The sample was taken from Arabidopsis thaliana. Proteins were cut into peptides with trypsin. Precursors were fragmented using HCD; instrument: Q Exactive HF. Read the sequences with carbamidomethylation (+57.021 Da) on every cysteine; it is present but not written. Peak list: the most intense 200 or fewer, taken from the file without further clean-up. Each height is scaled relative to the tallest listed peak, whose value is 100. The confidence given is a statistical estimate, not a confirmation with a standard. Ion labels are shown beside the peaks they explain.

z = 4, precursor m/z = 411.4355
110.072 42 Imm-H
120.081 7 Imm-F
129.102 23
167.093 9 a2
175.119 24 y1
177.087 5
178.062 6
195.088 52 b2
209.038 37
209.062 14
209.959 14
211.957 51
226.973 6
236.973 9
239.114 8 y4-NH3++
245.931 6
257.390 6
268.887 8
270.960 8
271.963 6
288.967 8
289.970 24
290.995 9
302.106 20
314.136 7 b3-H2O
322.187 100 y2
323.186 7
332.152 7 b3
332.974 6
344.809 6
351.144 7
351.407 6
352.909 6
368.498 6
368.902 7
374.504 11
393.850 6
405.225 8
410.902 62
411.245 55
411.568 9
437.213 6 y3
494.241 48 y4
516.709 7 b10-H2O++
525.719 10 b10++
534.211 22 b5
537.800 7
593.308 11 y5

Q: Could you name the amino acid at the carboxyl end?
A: R = arginine.

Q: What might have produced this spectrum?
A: HGHSDGKDTDVGDFR
Match probability: 99%

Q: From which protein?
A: Zinc finger (Ran-binding) family protein (SED1, Q9C7M2), residues 827 to 841; number of other genes with the same peptide: 4.

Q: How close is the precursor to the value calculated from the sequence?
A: Calculated m/z 411.4356 implies an error of -0.2 ppm.